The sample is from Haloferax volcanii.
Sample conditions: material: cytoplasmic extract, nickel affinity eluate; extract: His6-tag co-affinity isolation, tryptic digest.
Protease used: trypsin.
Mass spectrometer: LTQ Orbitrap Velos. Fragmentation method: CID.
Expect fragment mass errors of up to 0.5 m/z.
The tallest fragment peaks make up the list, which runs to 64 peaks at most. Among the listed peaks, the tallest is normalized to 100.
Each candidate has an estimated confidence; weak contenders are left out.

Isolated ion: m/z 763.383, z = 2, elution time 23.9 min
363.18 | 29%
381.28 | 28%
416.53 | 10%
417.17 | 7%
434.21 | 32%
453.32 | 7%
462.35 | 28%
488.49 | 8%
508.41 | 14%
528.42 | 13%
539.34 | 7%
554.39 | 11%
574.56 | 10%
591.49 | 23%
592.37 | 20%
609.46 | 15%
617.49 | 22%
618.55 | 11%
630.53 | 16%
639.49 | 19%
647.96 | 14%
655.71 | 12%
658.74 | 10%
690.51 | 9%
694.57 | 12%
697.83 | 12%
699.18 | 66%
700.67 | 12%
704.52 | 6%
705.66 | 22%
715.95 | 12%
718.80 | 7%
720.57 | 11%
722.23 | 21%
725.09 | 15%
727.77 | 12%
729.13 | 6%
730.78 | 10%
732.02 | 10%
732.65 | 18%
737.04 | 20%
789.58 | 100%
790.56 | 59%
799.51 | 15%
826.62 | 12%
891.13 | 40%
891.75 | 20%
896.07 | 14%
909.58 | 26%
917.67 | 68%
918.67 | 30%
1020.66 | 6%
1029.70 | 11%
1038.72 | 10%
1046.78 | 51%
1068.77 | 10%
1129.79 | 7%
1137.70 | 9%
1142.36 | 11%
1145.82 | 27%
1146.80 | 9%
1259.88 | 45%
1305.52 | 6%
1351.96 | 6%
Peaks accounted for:
789.58: y7
917.67: y8
699.18: y12^2+
790.56: y7 isotope
1046.78: y9
1259.88: y11
918.67: y8 isotope
462.35: b4-H2O
381.28: b3
1145.82: y10
909.58: b8
591.49: b5-H2O
617.49: y5
732.65: y6
630.53: y11^2+
609.46: b5
1029.70: y9-NH3
618.55: y5 isotope
720.57: b6-NH3
1038.72: b9
1137.70: b10
1146.80: y10 isotope
488.49: y4
1020.66: b9-H2O
1351.96: b12
Peptide: EHNVEKGDEVTIR (confidence 99%)
Modified residues: none
Theoretical neutral mass: 1524.7532 Da
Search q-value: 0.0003
Source protein: AbrB/MazE/SpoVT family DNA-binding domain-containing protein (FQA18_03420, A0A558GDY4)
Location: 25-37
Taxon: Haloferax volcanii
Observed mass: 1524.751 Da
Stretches of unproven order: T11-I12